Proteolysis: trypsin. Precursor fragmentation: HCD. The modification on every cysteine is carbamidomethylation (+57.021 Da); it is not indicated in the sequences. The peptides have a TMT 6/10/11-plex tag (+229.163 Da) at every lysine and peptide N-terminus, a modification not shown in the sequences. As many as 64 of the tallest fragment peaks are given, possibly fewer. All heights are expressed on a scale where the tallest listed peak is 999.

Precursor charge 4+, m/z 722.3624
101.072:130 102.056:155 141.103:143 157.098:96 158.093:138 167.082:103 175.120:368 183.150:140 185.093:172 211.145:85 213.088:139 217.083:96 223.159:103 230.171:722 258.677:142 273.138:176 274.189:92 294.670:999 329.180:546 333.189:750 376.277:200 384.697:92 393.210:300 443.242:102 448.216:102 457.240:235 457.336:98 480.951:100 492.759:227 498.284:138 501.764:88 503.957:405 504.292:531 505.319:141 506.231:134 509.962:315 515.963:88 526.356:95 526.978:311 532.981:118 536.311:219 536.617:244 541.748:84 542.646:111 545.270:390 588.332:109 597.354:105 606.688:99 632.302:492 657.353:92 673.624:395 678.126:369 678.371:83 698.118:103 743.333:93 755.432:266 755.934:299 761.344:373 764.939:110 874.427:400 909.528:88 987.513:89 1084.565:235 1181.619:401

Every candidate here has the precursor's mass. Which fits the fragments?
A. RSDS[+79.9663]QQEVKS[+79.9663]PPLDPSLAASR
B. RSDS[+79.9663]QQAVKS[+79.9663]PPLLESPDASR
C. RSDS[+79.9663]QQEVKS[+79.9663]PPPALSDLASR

Chosen: B (RSDS[+79.9663]QQAVKS[+79.9663]PPLLESPDASR). Matches (b and y ions) = 5 for A, 15 for B and 5 for C.

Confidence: 99%
Peak labels: 101.072 -> imm Q | 102.056 -> imm E | 157.098 -> internal-SP-28 | 158.093 -> y1-17 | 167.082 -> internal-SP-18 | 175.120 -> y1 | 183.150 -> internal-PL-28 | 185.093 -> internal-SP | 211.145 -> internal-PL | 213.088 -> internal-PD | 217.083 -> internal-ES | 230.171 -> intact tag | 273.138 -> y5^2 | 294.670 -> b3^2 | 329.180 -> b4-98^2 | 333.189 -> y3 | 393.210 -> b5-98^2 | 448.216 -> y4 | 457.240 -> b6-98^2 | 457.336 -> internal-VK | 492.759 -> b7-98^2 | 506.231 -> b6^2 | 541.748 -> b7^2 | 545.270 -> y5 | 588.332 -> b3 | 632.302 -> y6 | 657.353 -> b4-98 | 743.333 -> y7-18 | 761.344 -> y7 | 874.427 -> y8 | 987.513 -> y9 | 1084.565 -> y10 | 1181.619 -> y11